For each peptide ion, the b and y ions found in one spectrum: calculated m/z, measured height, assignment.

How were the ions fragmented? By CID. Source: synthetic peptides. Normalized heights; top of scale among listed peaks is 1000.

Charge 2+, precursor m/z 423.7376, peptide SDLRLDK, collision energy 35
(147.1128,59) <y1>
(203.0663,25) <b2>
(262.1397,13) <y2>
(266.1661,1) <y4(2+)>
(293.1714,1) <b5(2+)>
(316.1503,3) <b3>
(322.7081,1000) <y5(2+)>
(350.6848,2) <b6(2+)>
(375.2238,24) <y3>
(380.2216,26) <y6(2+)>
(472.2514,22) <b4>
(531.3250,27) <y4>
(585.3355,24) <b5>
(644.4090,60) <y5>
(700.3624,189) <b6>
(759.4359,5) <y6>

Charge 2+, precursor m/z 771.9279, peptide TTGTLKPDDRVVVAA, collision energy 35
(260.1241,6) <b3>
(260.1605,6) <y3>
(359.2289,6) <y4>
(361.1718,25) <b4>
(458.2973,12) <y5>
(465.2324,9) <b9(2+)>
(471.2562,29) <y9(2+)>
(474.2558,94) <b5>
(535.3036,35) <y10(2+)>
(543.2829,52) <b10(2+)>
(591.8457,24) <y11(2+)>
(592.8171,55) <b11(2+)>
(602.3508,79) <b6>
(614.3984,194) <y6>
(642.3513,356) <b12(2+)>
(642.3695,356) <y12(2+)>
(670.8802,180) <y13(2+)>
(691.8856,671) <b13(2+)>
(699.4036,67) <b7>
(721.4041,73) <y14(2+)>
(727.4041,861) <b14(2+)>
(729.4254,469) <y7>
(814.4305,203) <b8>
(844.4523,19) <y8>
(929.4575,93) <b9>
(941.5051,1000) <y9>
(1069.6000,207) <y10>
(1085.5586,21) <b10>
(1182.6841,53) <y11>
(1184.6270,11) <b11>
(1283.6954,41) <b12>
(1283.7318,41) <y12>
(1340.7533,33) <y13>

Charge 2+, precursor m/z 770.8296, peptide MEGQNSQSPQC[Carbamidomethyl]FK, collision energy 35
(261.0904,53) <b2>
(294.1812,69) <y2>
(318.1118,21) <b3>
(446.1704,70) <b4>
(447.7105,1) <y7(2+)>
(454.2119,250) <y3>
(491.2266,5) <y8(2+)>
(548.2480,20) <y9(2+)>
(560.2133,87) <b5>
(582.2704,97) <y4>
(612.2773,57) <y10(2+)>
(640.7880,316) <y11(2+)>
(647.2454,52) <b6>
(679.3232,1000) <y5>
(705.3093,63) <y12(2+)>
(766.3552,20) <y6>
(775.3040,24) <b7>
(862.3359,165) <b8>
(894.4138,230) <y7>
(959.3887,10) <b9>
(981.4459,386) <y8>
(1087.4473,72) <b10>
(1095.4888,344) <y9>
(1223.5474,16) <y10>
(1247.4779,54) <b11>
(1280.5688,130) <y11>
(1394.5464,76) <b12>
(1409.6115,5) <y12>

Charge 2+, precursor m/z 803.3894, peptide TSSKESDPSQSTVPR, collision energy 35
(272.1717,52) <y2>
(276.1190,1) <b3>
(368.1614,5) <b7(2+)>
(371.2401,16) <y3>
(404.2140,16) <b4>
(416.6878,1) <b8(2+)>
(460.2038,14) <b9(2+)>
(472.2878,16) <y4>
(533.2566,74) <b5>
(537.2647,1) <y10(2+)>
(559.3198,63) <y5>
(567.7491,1) <b11(2+)>
(618.2729,1) <b12(2+)>
(620.2886,27) <b6>
(665.8335,36) <y12(2+)>
(667.8071,2) <b13(2+)>
(687.3784,17) <y6>
(709.3495,54) <y13(2+)>
(716.3336,1) <b14(2+)>
(735.3156,553) <b7>
(752.8655,14) <y14(2+)>
(774.4105,18) <y7>
(832.3683,2) <b8>
(871.4632,1000) <y8>
(919.4003,6) <b9>
(986.4902,74) <y9>
(1047.4589,23) <b10>
(1073.5222,181) <y10>
(1134.4910,6) <b11>
(1202.5648,133) <y11>
(1235.5386,11) <b12>
(1330.6598,5) <y12>
(1334.6071,68) <b13>
(1417.6918,5) <y13>
(1431.6598,3) <b14>
(1504.7238,1) <y14>

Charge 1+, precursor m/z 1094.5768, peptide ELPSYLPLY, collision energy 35
(340.1867,4) <b3>
(392.2180,148) <y3>
(427.2187,3) <b4>
(505.3021,120) <y4>
(590.2820,140) <b5>
(668.3654,16) <y5>
(703.3661,1000) <b6>
(755.3974,1) <y6>
(800.4189,35) <b7>
(852.4502,578) <y7>
(913.5029,167) <b8>
(965.5342,3) <y8>

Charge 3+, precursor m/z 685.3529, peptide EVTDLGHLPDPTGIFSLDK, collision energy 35
(229.1183,26) <b2>
(262.1397,14) <y2>
(305.1658,4) <y5(2+)>
(330.1660,16) <b3>
(361.7078,11) <y6(2+)>
(375.2238,18) <y3>
(390.2185,11) <y7(2+)>
(433.2243,11) <b8(2+)>
(440.7424,7) <y8(2+)>
(445.1929,11) <b4>
(462.2558,59) <y4>
(481.7507,12) <b9(2+)>
(489.2687,649) <y9(2+)>
(539.2642,58) <b10(2+)>
(546.7822,8) <y10(2+)>
(558.2770,46) <b5>
(587.7906,29) <b11(2+)>
(595.3086,188) <y11(2+)>
(609.3243,333) <y5>
(615.2985,95) <b6>
(638.3144,55) <b12(2+)>
(651.8506,35) <y12(2+)>
(666.8251,50) <b13(2+)>
(720.3801,36) <y13(2+)>
(722.4083,95) <y6>
(723.3672,90) <b14(2+)>
(748.8908,859) <y14(2+)>
(752.3574,11) <b7>
(779.4298,361) <y7>
(796.9014,48) <b15(2+)>
(805.4329,200) <y15(2+)>
(840.4174,25) <b16(2+)>
(862.9464,136) <y16(2+)>
(865.4414,44) <b8>
(880.4775,82) <y8>
(896.9594,14) <b17(2+)>
(913.4702,1000) <y17(2+)>
(954.4729,24) <b18(2+)>
(963.0044,9) <y18(2+)>
(977.5302,205) <y9>
(1077.5211,95) <b10>
(1092.5571,30) <y10>
(1174.5739,2) <b11>
(1189.6100,32) <y11>
(1302.6940,4) <y12>
(1332.6431,2) <b13>
(1445.7271,1) <b14>

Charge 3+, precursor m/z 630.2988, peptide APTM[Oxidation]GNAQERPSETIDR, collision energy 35
(202.1186,1) <y3(2+)>
(270.1448,41) <b3>
(290.1459,5) <y2>
(317.1638,5) <y5(2+)>
(403.2299,10) <y3>
(409.2061,26) <y7(2+)>
(417.1802,35) <b4>
(474.2017,17) <b5>
(487.2567,145) <y8(2+)>
(504.2776,58) <y4>
(536.7457,62) <b10(2+)>
(551.7780,116) <y9(2+)>
(585.2720,255) <b11(2+)>
(588.2446,28) <b6>
(615.8073,182) <y10(2+)>
(651.3259,164) <y11(2+)>
(659.2817,13) <b7>
(708.3473,153) <y12(2+)>
(720.3522,18) <y6>
(736.8580,1000) <y13(2+)>
(743.8332,17) <b14(2+)>
(787.3403,8) <b8>
(800.3752,19) <b15(2+)>
(810.3757,467) <y14(2+)>
(817.4050,96) <y7>
(857.8887,232) <b16(2+)>
(860.8996,896) <y15(2+)>
(909.4260,37) <y16(2+)>
(916.3829,16) <b9>
(973.5061,8) <y8>
(1072.4840,13) <b10>
(1102.5487,1) <y9>
(1301.6444,1) <y11>
(1415.6874,1) <y12>

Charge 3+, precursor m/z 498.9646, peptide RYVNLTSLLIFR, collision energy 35
(160.5895,1) <b2(2+)>
(175.1190,34) <y1>
(210.1237,1) <b3(2+)>
(218.1394,4) <y3(2+)>
(267.1452,8) <b4(2+)>
(274.6814,51) <y4(2+)>
(320.1717,5) <b2>
(322.1874,380) <y2>
(323.6872,105) <b5(2+)>
(331.2234,79) <y5(2+)>
(374.2110,313) <b6(2+)>
(374.7394,222) <y6(2+)>
(417.7271,47) <b7(2+)>
(419.2401,20) <b3>
(425.2633,96) <y7(2+)>
(435.2714,1000) <y3>
(474.2691,271) <b8(2+)>
(530.8111,799) <b9(2+)>
(533.2831,67) <b4>
(538.8268,7) <y9(2+)>
(548.3555,765) <y4>
(587.3531,350) <b10(2+)>
(588.3610,341) <y10(2+)>
(646.3671,142) <b5>
(660.8873,59) <b11(2+)>
(661.4396,242) <y5>
(669.8926,7) <y11(2+)>
(747.4148,101) <b6>
(748.4716,341) <y6>
(834.4468,89) <b7>
(849.5193,34) <y7>
(947.5309,120) <b8>
(962.6033,3) <y8>
(1060.6150,32) <b9>
(1173.6990,1) <b10>
(1175.7147,1) <y10>

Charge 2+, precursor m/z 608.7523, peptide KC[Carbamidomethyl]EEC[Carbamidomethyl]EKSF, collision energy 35
(253.1183,206) <y2>
(274.1127,26) <b4(2+)>
(289.1329,72) <b2>
(354.1280,59) <b5(2+)>
(381.2133,251) <y3>
(400.1682,103) <y6(2+)>
(418.1755,180) <b3>
(482.6968,140) <b7(2+)>
(510.2558,223) <y4>
(526.2128,921) <b8(2+)>
(544.7048,480) <y8(2+)>
(547.2181,292) <b4>
(670.2865,271) <y5>
(707.2487,216) <b5>
(799.3291,193) <y6>
(836.2913,935) <b6>
(928.3717,180) <y7>
(964.3863,1000) <b7>
(1051.4183,66) <b8>
(1088.4023,792) <y8>

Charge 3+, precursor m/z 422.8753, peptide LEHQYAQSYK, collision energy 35
(147.1128,47) <y1>
(155.5917,3) <y2(2+)>
(190.6001,5) <b3(2+)>
(199.1077,18) <y3(2+)>
(243.1339,55) <b2>
(254.6293,77) <b4(2+)>
(263.1370,57) <y4(2+)>
(298.6556,71) <y5(2+)>
(310.1761,58) <y2>
(336.1610,177) <b5(2+)>
(371.6796,382) <b6(2+)>
(380.1872,363) <y6(2+)>
(380.1928,363) <b3>
(397.2082,579) <y3>
(435.7089,248) <b7(2+)>
(444.2165,94) <y7(2+)>
(479.2249,36) <b8(2+)>
(508.2514,430) <b4>
(512.7460,369) <y8(2+)>
(525.2667,1000) <y4>
(560.7565,73) <b9(2+)>
(577.2673,494) <y9(2+)>
(596.3038,417) <y5>
(671.3148,122) <b5>
(742.3519,126) <b6>
(759.3672,79) <y6>
(870.4105,26) <b7>
(887.4258,31) <y7>
(957.4424,10) <b8>

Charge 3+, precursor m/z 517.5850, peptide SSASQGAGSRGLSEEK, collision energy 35
(147.1128,5) <y1>
(175.0713,55) <b2>
(203.1026,1) <y3(2+)>
(246.1084,12) <b3>
(276.1554,35) <y2>
(331.6714,2) <y6(2+)>
(333.1405,21) <b4>
(405.1980,1) <y3>
(409.7220,5) <y7(2+)>
(445.2097,9) <b10(2+)>
(461.1991,25) <b5>
(473.7205,5) <b11(2+)>
(481.7487,68) <y9(2+)>
(492.2300,18) <y4>
(518.2205,1) <b6>
(530.2625,2) <b12(2+)>
(545.7780,146) <y11(2+)>
(573.7785,1) <b13(2+)>
(589.2576,9) <b7>
(605.3141,2) <y5>
(609.8073,93) <y12(2+)>
(638.2998,20) <b14(2+)>
(646.2791,3) <b8>
(653.3233,514) <y13(2+)>
(662.3356,10) <y6>
(688.8419,1000) <y14(2+)>
(702.8211,4) <b15(2+)>
(732.3578,49) <y15(2+)>
(733.3111,11) <b9>
(889.4122,1) <b10>
(905.4687,1) <y8>
(946.4337,1) <b11>
(962.4902,1) <y9>
(1059.5178,1) <b12>

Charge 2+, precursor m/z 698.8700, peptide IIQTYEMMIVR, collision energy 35
(227.1754,94) <b2>
(274.1874,198) <y2>
(325.1798,14) <y5(2+)>
(355.2340,158) <b3>
(387.2714,298) <y3>
(456.2816,112) <b4>
(471.2328,13) <y7(2+)>
(518.3119,281) <y4>
(585.7859,1000) <y9(2+)>
(619.3450,197) <b5>
(642.3279,74) <y10(2+)>
(649.3524,277) <y5>
(748.3876,101) <b6>
(778.3950,760) <y6>
(879.4280,113) <b7>
(941.4583,385) <y7>
(1010.4686,186) <b8>
(1042.5060,608) <y8>
(1123.5526,160) <b9>
(1170.5646,445) <y9>
(1222.6210,130) <b10>
(1283.6487,5) <y10>